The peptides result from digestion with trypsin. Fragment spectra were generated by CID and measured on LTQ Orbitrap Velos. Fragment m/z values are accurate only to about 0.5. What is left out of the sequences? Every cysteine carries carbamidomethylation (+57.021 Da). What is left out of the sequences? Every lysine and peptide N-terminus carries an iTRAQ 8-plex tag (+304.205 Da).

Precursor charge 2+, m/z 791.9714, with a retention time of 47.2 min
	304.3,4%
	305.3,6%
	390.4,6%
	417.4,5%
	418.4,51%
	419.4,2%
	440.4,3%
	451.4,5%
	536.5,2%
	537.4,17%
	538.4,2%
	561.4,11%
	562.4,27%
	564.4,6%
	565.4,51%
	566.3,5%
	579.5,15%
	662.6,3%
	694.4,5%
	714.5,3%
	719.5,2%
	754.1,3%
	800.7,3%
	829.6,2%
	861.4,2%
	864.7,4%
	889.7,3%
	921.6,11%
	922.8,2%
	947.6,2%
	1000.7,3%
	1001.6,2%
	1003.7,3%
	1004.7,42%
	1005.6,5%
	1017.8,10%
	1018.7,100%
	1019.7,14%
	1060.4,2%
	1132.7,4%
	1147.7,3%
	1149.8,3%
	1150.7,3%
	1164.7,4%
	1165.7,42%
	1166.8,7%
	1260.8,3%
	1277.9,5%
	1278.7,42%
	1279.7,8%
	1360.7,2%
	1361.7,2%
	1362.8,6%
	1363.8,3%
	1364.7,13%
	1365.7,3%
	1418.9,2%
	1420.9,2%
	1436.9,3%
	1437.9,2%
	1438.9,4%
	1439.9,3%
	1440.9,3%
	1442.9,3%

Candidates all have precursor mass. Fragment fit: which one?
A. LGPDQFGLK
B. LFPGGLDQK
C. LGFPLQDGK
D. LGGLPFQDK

Candidate B.

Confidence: 99%
Identified fragments: 1018.7 -> y7+, 565.4 -> b2+, 418.4 -> b1+, 1004.7 -> b7+, 1165.7 -> y8+, 562.4 -> y2-NH3+, 537.4 -> a2+, 579.5 -> y2+, 1019.7 -> y7+ iso1, 921.6 -> y6+, 561.4 -> y2-H2O+, 1166.8 -> y8+ iso1, 390.4 -> a1+, 1005.6 -> b7+ iso1, 694.4 -> y3+, 451.4 -> y1+, 566.3 -> b2+ iso1, 1132.7 -> b8+, 864.7 -> y5+, 1147.7 -> y8-H2O+, 1000.7 -> y7-H2O+, 889.7 -> b6+, 662.6 -> b3+, 419.4 -> b1+ iso1, 719.5 -> b4+, 922.8 -> y6+ iso1